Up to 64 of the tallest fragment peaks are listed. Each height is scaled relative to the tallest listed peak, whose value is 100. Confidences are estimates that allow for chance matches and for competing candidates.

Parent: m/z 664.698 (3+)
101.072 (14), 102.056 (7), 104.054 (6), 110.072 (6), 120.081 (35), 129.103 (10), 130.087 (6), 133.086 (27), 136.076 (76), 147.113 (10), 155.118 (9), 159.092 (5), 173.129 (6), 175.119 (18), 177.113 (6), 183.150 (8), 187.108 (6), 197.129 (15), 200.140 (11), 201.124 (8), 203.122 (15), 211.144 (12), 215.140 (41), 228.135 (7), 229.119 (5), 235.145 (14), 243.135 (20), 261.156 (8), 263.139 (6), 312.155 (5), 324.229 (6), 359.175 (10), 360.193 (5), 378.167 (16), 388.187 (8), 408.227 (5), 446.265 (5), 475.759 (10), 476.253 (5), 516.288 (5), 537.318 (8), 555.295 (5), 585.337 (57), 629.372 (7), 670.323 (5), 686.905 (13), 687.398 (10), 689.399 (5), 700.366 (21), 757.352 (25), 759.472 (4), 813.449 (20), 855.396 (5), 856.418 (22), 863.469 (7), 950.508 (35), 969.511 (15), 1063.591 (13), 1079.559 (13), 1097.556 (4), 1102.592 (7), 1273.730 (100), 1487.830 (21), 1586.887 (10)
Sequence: ELYVDVPLLHLDPVVDR
Match confidence: 99%
PTMs: none | Molecular formula: C92H146N22O27 | Calculated mass: 1991.0728 Da | Share of listed intensity explained: 62% | Bond coverage: 11 of 16 | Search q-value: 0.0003 | From protein: Dynein heavy chain, putative (Tb11.01.0390, Q384K3) | Protein positions: 4078-4094
Peaks accounted for:
101.072 14 ?
102.056 7 a1
104.054 6 ?
110.072 6 Imm-H
120.081 35 ?
129.103 10 ?
130.087 6 ?
133.086 27 ?
136.076 76 Imm-Y
147.113 10 ?
155.118 9 ?
159.092 5 ?
173.129 6 ?
175.119 18 y1
177.113 6 ?
183.150 8 internal-PL-CO
187.108 6 ?
197.129 15 internal-VP
200.140 11 ?
201.124 8 internal-LD-CO
203.122 15 ?
211.144 12 internal-PL
215.140 41 a2
228.135 7 ?
229.119 5 internal-LD
235.145 14 internal-YV-CO
243.135 20 b2
261.156 8 ?
263.139 6 internal-YV
312.155 5 internal-DVP
324.229 6 internal-PLL
359.175 10 ?
360.193 5 ?
378.167 16 internal-YVD
388.187 8 b3-H2O
408.227 5 ?
446.265 5 ?
475.759 10 y8++
476.253 5 ?
516.288 5 ?
537.318 8 ?
555.295 5 ?
585.337 57 y5
629.372 7 ?
670.323 5 ?
686.905 13 y12++
687.398 10 ?
689.399 5 internal-PLLHLD
700.366 21 y6
757.352 25 ?
759.472 4 ?
813.449 20 y7
855.396 5 ?
856.418 22 ?
863.469 7 ?
950.508 35 y8
969.511 15 ?
1063.591 13 y9
1079.559 13 ?
1097.556 4 ?
1102.592 7 ?
1273.730 100 y11
1487.830 21 y13
1586.887 10 y14

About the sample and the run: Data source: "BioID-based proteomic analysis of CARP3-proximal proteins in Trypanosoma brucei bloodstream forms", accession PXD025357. The sample was sourced from Trypanosoma brucei. Digested with trypsin. Spectra from Q Exactive. Multiply charged fragments may be listed at their singly charged m/z, since the data were charge-deconvoluted.